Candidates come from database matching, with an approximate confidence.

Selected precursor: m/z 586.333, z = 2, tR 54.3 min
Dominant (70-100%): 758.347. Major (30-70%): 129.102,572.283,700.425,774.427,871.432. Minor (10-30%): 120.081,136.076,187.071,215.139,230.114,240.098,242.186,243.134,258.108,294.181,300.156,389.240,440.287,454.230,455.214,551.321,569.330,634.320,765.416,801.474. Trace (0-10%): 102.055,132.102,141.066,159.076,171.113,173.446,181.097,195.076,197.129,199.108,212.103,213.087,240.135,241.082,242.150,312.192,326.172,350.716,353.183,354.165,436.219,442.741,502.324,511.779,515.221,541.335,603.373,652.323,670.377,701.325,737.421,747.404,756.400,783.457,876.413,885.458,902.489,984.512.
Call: QEITPTLKEL
ID confidence: near certain, 99%
Chemical formula: C52H90N12O18; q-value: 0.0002; Measured neutral mass: 1170.651 Da; Order not shown by the fragments: Q1-E2, K8-E9
Fragment assignments: y1 (132.102); y3 (389.240); y4 (502.324); y5 (603.373); y6 (700.425); y6^2 (350.716); y7 (801.474); b2 (258.108); y2-H2O (243.134); y7-H2O (783.457); b2-H2O (240.098); b2-NH3 (241.082); b3-H2O (353.183); b3-NH3 (354.165); b4-H2O (454.230); b4-NH3 (455.214); b7-H2O (765.416); b9-H2O^2 (511.779); a2 (230.114); ITP-H2O internal (294.181); TPT internal (300.156); ITP internal (312.192); PTLK internal (440.287); PTLKE internal (569.330); imm E (102.055)

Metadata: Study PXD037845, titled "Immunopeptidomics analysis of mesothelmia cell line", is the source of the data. The sample originates from Homo sapiens. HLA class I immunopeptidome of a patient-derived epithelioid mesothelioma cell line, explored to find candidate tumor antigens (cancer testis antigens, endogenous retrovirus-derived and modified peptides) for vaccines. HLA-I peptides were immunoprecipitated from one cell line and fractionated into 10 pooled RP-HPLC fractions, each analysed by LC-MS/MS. Data were acquired on peptides that had not been treated with a protease. MS instrument: Orbitrap Fusion.